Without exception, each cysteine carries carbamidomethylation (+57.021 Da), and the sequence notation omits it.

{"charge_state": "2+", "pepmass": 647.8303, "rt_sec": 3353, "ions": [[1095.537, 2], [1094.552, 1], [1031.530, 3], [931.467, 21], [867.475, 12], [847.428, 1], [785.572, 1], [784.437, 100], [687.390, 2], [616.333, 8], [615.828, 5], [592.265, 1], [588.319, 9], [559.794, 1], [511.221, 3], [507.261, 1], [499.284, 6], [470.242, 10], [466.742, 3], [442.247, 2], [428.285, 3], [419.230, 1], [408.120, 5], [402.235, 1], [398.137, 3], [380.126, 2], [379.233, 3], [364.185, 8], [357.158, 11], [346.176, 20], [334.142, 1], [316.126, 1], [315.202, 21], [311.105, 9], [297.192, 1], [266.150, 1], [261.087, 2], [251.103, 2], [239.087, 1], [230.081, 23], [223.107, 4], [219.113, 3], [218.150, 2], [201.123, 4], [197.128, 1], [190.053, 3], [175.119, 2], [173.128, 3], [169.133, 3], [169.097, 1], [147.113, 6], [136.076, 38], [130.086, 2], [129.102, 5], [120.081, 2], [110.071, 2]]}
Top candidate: LSYM[Oxidation]PVCLPAK
Probability: 0.99
Modified residues: oxidation on M4 | Molecular formula: C58H95N13O16S2 | Share of listed intensity explained: 79% | Cleavages seen: 9 of 10 | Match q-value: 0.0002 | From protein: GH14048p (anon-WO0140519.212, Q9VE97) | Precursor neutral mass: 1293.646 Da
Annotation: y1-18 (129.102); y1-17 (130.086); Imm-Y (136.076); y1 (147.113); int PA (169.097); int PV-28 (169.133); a2 (173.128); int PV (197.128); b2 (201.123); y2 (218.150); int SY-28 (223.107); int SY (251.103); y3-18 (297.192); int YM[Oxidation] (311.105); y3 (315.202); b3-18 (346.176); int PVC (357.158); b3 (364.185); int SYM[Oxidation]-18 (380.126); int SYM[Oxidation] (398.137); y4 (428.285); int PVCL (470.242); b4 (511.221); y5 (588.319); p-64^2+ (615.828); y6 (687.390); y7 (784.437); y8-64 (867.475); y8 (931.467)

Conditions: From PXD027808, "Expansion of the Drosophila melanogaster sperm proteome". The sample was taken from Drosophila melanogaster. Recorded for this sample: strain: w1118; material: sperm from seminal vesicles; time: 7 days old; medium: cornmeal medium. For digestion, trypsin was used. Measurements were performed with Q Exactive as the instrument.